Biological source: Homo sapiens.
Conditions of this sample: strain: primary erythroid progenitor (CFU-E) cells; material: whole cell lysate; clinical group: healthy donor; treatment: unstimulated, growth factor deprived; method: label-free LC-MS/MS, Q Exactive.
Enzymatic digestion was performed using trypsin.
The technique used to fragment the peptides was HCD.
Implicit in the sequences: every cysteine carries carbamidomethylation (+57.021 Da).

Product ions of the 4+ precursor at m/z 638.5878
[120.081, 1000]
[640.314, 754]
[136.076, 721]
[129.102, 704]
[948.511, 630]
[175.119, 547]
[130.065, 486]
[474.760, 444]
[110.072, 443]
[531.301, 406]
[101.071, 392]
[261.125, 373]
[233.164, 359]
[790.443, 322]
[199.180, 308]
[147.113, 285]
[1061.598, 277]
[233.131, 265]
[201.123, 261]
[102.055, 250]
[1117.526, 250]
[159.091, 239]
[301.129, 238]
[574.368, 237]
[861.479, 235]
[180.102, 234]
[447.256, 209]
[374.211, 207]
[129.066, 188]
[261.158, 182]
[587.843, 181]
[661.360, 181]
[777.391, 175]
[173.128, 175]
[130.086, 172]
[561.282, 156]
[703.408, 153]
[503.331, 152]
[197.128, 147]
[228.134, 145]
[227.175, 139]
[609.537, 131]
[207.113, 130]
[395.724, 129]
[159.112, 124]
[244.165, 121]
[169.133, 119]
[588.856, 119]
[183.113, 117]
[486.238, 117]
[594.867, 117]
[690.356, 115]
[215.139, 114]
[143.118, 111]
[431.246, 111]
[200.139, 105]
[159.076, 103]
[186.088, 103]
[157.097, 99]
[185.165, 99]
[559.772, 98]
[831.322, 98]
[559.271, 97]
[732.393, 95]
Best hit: IFYHPETTQLM[+15.9949]ILSASEATVKR
Probability correct: 0.99
Modifications: oxidation on M11
Formula: C114H183N29O35S
Precursor mass error: +2.7 ppm
Explained intensity: 65%
Assignments: 101.071 = imm(Q) | 102.055 = imm(E) | 110.072 = imm(H) | 120.081 = imm(F) | 136.076 = imm(Y) | 159.076 = internal-SA | 173.128 = internal-LS-CO | 175.119 = y1 | 183.113 = internal-LS-H2O | 199.180 = internal-IL-CO | 201.123 = internal-LS | 227.175 = internal-IL | 233.131 = internal-LM[+15.9949]-CO | 233.164 = a2 | 261.125 = internal-LM[+15.9949] | 261.158 = b2 | 301.129 = internal-YH | 374.211 = internal-LM[+15.9949]I | 395.724 = y7²⁺ | 431.246 = y8²⁺ | 474.760 = y9²⁺ | 486.238 = b8-H2O²⁺ | 503.331 = y4 | 531.301 = y10²⁺ | 559.271 = b9²⁺ | 559.772 = b9²⁺ 13C | 561.282 = b4 | 574.368 = y5 | 587.843 = y11²⁺ | 661.360 = y12²⁺ | 703.408 = y6 | 790.443 = y7 | 861.479 = y8 | 948.511 = y9 | 1061.598 = y10 | 1117.526 = b9